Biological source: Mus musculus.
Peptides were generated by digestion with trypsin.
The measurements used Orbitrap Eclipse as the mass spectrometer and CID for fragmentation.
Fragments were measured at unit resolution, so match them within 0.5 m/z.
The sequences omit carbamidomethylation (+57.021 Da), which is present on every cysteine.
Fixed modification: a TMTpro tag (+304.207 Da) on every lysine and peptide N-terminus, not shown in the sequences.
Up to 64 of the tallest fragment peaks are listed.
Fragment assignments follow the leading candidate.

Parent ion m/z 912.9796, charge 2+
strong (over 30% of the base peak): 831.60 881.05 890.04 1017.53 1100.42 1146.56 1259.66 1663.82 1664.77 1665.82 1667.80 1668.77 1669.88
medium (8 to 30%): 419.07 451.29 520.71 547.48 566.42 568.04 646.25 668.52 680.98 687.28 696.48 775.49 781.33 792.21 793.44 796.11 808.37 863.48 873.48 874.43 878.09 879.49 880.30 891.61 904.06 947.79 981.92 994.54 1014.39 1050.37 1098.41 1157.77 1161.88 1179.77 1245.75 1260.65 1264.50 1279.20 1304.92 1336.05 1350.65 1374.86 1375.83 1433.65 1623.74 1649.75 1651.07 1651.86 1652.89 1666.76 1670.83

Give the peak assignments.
{"y1": 451.29, "y2": 566.42, "b3": 668.52, "y4": 808.37, "b4": 831.60, "p-H2O^2+": 904.06, "y6": 994.54, "b6": 1017.53, "b7": 1146.56, "y7": 1157.77, "b8": 1259.66, "b8 isotope": 1260.65, "y9": 1433.65}

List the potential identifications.
- SEFYADEIS(fo)K, probability 90%

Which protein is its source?
Acyl-coenzyme A thioesterase 1 (Acot1, O55137), residues 329 to 338; it is shared, with other genes numbering 1.

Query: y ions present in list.
y1, y2, y4, y6, y7 and y9.

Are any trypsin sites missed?
None present.